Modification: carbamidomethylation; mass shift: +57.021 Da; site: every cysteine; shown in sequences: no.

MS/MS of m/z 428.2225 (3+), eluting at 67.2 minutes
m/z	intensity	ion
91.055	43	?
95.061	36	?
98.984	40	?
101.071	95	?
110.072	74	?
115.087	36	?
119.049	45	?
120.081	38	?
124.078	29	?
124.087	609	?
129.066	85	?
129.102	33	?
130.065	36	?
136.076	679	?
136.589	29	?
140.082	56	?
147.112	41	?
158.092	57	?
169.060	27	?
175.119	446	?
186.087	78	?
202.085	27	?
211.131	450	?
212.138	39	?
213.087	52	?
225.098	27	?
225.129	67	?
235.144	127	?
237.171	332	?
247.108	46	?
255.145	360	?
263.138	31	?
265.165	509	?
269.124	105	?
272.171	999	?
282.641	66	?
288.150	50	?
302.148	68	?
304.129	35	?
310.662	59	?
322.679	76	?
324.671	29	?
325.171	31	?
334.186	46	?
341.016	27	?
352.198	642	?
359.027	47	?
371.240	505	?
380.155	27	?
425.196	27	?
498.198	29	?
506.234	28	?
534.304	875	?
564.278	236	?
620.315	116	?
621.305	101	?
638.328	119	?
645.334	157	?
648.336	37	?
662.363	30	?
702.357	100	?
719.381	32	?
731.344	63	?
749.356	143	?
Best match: no reliable match
Measured neutral mass: 1281.646 Da

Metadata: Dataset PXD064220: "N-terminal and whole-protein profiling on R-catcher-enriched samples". In terms of species, the sample is from Homo sapiens. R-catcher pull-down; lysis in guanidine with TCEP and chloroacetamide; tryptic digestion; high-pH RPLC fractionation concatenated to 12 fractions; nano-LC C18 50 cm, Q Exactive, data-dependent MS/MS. Sample conditions: material: cell line lysate, R-catcher-enriched proteins; treatment: R-catcher pull-down (N-terminal arginylation binder); extract: whole-protein tryptic digest, high-pH RPLC fractionated; fraction: high-pH fraction 07. The digesting enzyme was trypsin. Acquired on Q Exactive with HCD.